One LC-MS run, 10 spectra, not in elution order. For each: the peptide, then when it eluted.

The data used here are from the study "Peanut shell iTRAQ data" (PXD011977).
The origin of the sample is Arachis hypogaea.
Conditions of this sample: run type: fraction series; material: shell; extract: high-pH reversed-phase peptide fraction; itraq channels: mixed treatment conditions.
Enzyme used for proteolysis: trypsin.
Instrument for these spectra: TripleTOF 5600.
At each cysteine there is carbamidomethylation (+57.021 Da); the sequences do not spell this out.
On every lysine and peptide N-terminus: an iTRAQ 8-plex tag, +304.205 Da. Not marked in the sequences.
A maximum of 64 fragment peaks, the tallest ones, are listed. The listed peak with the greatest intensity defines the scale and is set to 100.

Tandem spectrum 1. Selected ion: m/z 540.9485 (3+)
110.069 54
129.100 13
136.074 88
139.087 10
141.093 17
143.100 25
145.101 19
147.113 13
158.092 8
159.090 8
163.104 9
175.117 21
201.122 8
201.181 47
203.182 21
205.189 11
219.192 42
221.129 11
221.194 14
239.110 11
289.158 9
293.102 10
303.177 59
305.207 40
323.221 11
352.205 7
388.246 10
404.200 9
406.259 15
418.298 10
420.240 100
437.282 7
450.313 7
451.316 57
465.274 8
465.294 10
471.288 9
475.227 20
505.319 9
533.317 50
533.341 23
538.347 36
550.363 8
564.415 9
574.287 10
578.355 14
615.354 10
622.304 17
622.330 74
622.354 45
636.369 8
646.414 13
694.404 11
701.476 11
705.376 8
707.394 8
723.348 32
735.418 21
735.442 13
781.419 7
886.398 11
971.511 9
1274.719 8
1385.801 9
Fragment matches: 136.074 (imm Y), 158.092 (y1-NH3), 175.117 (y1), 303.177 (y2), 406.259 (b1), 475.227 (y4), 622.304 (y5), 622.330 (b3), 723.348 (y6), 735.418 (b4), 886.398 (y7)
Leading candidate: TTDLYTFGDQR [firm, 99%]
tR = 19.3 min

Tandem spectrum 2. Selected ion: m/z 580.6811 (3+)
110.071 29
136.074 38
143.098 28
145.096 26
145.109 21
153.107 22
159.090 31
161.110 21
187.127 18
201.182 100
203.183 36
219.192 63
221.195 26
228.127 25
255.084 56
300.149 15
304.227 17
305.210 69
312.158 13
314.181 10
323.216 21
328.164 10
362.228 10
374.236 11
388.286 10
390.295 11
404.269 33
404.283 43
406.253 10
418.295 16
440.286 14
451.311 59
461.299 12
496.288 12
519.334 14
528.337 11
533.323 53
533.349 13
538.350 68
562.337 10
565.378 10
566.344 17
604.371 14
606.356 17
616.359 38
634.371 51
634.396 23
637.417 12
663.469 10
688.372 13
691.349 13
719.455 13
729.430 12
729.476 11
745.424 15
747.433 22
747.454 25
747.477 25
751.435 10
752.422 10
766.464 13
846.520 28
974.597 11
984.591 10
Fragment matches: 305.210 (intact tag), 404.283 (b1), 451.311 (y1), 533.323 (b2), 538.350 (y2), 604.371 (y8++), 616.359 (b3-H2O), 634.371 (b3), 637.417 (y3), 747.454 (b4), 766.464 (y4), 846.520 (b5), 974.597 (b6)
Leading candidate: VETIVQEVSK [firm, 99%]
tR = 31.5 min

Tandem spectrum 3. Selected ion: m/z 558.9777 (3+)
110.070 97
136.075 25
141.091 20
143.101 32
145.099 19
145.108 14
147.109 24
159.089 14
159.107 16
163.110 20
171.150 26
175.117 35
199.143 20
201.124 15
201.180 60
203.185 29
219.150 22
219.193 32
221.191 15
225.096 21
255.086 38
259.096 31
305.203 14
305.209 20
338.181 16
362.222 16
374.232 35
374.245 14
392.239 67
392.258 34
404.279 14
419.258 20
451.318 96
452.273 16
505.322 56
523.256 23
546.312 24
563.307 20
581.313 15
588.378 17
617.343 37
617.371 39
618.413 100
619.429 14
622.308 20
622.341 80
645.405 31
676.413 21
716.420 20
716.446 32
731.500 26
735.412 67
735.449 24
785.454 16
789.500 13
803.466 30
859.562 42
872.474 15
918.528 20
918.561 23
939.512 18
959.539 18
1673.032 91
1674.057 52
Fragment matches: 110.070 (imm H), 175.117 (y1), 305.209 (intact tag), 338.181 (int(SHL)), 392.239 (b1), 523.256 (y4), 546.312 (b3), 617.343 (b4), 622.341 (y5), 716.420 (b5), 735.412 (y6), 785.454 (b6-H2O), 803.466 (b6), 872.474 (y7)
Leading candidate: SPGAVSHLVSNFR [firm, 99%]
tR = 19.7 min

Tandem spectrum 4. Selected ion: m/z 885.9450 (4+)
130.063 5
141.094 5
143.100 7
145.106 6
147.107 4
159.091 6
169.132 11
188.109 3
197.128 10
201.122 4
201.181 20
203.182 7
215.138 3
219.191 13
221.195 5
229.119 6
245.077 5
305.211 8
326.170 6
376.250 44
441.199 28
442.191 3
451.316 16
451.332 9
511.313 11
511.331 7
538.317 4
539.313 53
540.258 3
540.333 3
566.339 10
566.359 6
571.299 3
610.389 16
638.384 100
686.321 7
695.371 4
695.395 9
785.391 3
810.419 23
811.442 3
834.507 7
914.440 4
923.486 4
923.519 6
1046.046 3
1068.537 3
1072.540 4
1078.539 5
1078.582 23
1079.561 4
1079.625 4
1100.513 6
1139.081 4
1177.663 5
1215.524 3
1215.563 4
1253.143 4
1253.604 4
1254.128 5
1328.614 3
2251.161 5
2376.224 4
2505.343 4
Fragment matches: 159.091 (imm W), 197.128 (int(VP)), 229.119 (int(VE)), 245.077 (int(ED)), 305.211 (intact tag), 326.170 (int(PVE)), 376.250 (b1), 441.199 (int(PVED)), 451.316 (y1), 511.313 (a2), 539.313 (b2), 566.339 (y2), 571.299 (int(RWVE)), 610.389 (a3), 638.384 (b3), 695.395 (y3), 810.419 (y4), 834.507 (b5), 923.486 (y5), 1046.046 (b16++), 1068.537 (y15++), 1078.582 (b7), 1139.081 (b17++), 1177.663 (b8), 1253.143 (b19++), 2376.224 (b18)
Leading candidate: AYVPVEDVLDGEEVDRWVEILDEDK [firm, 99%]
tR = 57.6 min

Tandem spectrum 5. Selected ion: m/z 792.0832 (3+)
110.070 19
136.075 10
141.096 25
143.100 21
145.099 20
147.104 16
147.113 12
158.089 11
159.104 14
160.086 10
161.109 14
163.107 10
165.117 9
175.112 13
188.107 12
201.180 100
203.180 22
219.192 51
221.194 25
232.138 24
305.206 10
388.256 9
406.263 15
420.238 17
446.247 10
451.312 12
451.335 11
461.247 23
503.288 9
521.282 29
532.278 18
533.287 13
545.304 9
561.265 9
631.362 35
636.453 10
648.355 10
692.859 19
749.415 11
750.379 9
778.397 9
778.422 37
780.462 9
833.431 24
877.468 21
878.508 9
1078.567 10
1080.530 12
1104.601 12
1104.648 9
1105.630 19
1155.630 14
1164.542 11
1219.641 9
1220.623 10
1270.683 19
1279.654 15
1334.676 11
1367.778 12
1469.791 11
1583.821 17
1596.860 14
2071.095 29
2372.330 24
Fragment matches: 232.138 (y2), 406.263 (b1), 461.247 (y5), 521.282 (b2), 532.278 (y6), 631.362 (y7), 692.859 (b7++), 749.415 (b8++), 778.422 (y8), 1104.601 (y11), 1155.630 (b5), 1219.641 (y12), 1270.683 (b6), 1334.676 (y13), 1596.860 (b9)
Leading candidate: TDSKDDNLVFVAGATGR [firm, 99%]
tR = 17.9 min

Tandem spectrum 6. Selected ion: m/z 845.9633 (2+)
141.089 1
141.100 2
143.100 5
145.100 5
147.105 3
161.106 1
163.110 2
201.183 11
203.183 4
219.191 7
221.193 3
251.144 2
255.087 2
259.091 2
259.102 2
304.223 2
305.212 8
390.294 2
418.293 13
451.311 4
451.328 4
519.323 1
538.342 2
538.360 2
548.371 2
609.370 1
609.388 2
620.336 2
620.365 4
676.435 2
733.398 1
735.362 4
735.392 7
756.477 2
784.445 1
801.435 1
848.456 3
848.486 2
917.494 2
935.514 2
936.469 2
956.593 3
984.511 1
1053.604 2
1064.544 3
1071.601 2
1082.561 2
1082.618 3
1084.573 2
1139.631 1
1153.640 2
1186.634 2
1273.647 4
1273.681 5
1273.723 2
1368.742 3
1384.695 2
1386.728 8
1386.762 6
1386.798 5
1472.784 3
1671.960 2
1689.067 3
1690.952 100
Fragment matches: 305.212 (intact tag), 418.293 (b1), 451.311 (y1), 538.342 (y2), 609.388 (y3), 620.365 (b3), 735.392 (b4), 848.456 (b5), 917.494 (b6-H2O), 935.514 (b6), 1053.604 (y7-H2O), 1064.544 (b7-H2O), 1071.601 (y7), 1082.561 (b7), 1186.634 (y8), 1273.647 (y9), 1690.952 (p)
Leading candidate: ISDDLSFASK [firm, 99%]
tR = 23.3 min

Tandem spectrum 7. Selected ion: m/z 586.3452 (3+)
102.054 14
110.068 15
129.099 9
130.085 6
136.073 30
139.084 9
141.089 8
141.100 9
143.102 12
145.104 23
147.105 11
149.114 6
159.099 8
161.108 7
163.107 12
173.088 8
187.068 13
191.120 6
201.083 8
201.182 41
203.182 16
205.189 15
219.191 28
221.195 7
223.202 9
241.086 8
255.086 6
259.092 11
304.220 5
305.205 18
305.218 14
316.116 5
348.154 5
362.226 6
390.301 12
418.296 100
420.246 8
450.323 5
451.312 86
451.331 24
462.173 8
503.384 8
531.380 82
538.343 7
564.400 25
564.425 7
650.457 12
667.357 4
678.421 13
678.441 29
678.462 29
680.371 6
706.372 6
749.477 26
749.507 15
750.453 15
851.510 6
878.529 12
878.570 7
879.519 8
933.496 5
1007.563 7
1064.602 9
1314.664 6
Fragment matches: 102.054 (imm E), 259.092 (int(EE)), 348.154 (int(FAE)), 390.301 (a1), 418.296 (b1), 451.312 (y1), 503.384 (a2), 531.380 (b2), 564.400 (y2), 650.457 (a3), 678.441 (b3), 749.477 (b4), 750.453 (y4), 878.529 (b5), 879.519 (y5), 1007.563 (b6), 1064.602 (b7)
Leading candidate: LLFAEEGELK [firm, 99%]
tR = 32.7 min

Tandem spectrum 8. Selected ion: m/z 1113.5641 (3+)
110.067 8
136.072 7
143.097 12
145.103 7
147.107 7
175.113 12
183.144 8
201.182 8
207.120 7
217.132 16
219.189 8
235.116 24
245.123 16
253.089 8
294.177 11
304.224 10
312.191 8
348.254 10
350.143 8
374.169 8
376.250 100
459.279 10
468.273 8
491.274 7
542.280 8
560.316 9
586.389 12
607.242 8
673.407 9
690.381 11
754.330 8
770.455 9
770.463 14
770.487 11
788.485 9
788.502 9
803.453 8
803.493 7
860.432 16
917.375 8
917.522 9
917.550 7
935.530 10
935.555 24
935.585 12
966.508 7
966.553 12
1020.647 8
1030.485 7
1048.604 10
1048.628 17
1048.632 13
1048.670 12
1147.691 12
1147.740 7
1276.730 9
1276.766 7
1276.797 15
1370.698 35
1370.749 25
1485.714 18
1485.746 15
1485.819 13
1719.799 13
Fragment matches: 312.191 (int(PIT)), 348.254 (a1), 350.143 (int(PHD)), 374.169 (y3-NH3), 376.250 (b1), 586.389 (b3), 690.381 (y6), 770.463 (b5-H2O), 788.485 (b5), 803.453 (y7), 860.432 (y14++), 917.550 (b6-H2O), 935.555 (b6), 966.508 (y8), 1048.632 (b7), 1147.691 (b8), 1276.730 (b9), 1370.698 (y11), 1485.714 (y12)
Leading candidate: APITTFIVEPFVPHDQEFYLSIVSER [firm, 99%]
tR = 56.0 min

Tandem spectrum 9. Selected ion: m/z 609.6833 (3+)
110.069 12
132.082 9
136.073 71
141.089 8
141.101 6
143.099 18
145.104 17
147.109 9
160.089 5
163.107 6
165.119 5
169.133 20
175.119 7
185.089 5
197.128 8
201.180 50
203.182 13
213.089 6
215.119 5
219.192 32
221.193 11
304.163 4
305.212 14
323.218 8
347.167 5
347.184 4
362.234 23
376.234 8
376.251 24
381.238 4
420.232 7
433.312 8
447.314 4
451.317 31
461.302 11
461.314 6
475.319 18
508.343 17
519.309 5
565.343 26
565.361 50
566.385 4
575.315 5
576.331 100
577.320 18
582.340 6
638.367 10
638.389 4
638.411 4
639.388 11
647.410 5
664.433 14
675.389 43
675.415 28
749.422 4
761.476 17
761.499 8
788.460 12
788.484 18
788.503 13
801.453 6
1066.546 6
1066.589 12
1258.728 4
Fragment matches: 136.073 (imm Y), 169.133 (int(PV-CO)), 197.128 (int(PV)), 305.212 (intact tag), 362.234 (b1), 381.238 (y5++), 433.312 (a2), 451.317 (y1), 461.302 (b2), 508.343 (y2), 565.361 (y3), 576.331 (b3), 647.410 (y4-NH3), 664.433 (y4), 675.389 (b4), 761.476 (y5), 788.484 (b5), 1066.589 (b7)
Leading candidate: GVDVLYDPVGGK [firm, 99%]
tR = 23.7 min

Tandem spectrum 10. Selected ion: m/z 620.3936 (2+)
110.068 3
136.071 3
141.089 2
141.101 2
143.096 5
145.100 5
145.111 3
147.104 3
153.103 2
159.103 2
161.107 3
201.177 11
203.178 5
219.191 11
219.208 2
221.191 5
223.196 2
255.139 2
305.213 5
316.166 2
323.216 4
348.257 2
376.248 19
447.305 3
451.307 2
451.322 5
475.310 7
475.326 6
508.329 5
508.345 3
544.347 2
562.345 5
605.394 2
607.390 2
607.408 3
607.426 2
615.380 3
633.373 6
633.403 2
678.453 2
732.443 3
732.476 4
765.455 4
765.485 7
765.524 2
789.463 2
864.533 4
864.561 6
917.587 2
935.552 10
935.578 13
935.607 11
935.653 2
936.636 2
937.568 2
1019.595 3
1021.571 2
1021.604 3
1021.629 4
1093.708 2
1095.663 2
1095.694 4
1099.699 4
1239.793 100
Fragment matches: 305.213 (intact tag), 348.257 (a1), 376.248 (b1), 451.322 (y1), 475.326 (b2), 508.345 (y2), 544.347 (b3-H2O), 562.345 (b3), 607.408 (y3), 615.380 (b4-H2O), 678.453 (y4), 732.443 (b5), 765.485 (y5), 789.463 (b6), 864.533 (y6), 1239.793 (p)
Leading candidate: AVSAVGK [firm, 99%]
tR = 6.8 min